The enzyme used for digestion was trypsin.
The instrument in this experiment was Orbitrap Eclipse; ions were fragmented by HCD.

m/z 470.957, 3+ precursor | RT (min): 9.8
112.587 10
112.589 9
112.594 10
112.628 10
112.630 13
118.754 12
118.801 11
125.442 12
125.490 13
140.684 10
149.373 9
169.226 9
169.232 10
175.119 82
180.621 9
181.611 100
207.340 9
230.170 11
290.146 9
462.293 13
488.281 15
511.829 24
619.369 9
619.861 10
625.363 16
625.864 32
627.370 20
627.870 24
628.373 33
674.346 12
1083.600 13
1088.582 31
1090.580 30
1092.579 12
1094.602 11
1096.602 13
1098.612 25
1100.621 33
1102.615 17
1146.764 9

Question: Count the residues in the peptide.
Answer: Residue count: 7.

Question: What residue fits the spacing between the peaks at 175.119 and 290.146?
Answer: The gap amounts to 115.027; the matching residue is aspartate (D) at residue mass 115.027.

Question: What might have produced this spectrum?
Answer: [TMTpro]-K[TMTpro]GEVVDR [98%]

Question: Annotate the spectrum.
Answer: y1 at 175.12 | y2 at 290.15 | b3(2+) at 462.29 | y4 at 488.28 | b4(2+) at 511.83 | y6 at 674.35

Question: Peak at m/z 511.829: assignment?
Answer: The m/z 511.829 peak is b4(2+), meaning the first 4 residues (KGEV), charge 2+.

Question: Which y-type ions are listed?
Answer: y1, y2, y4 and y6.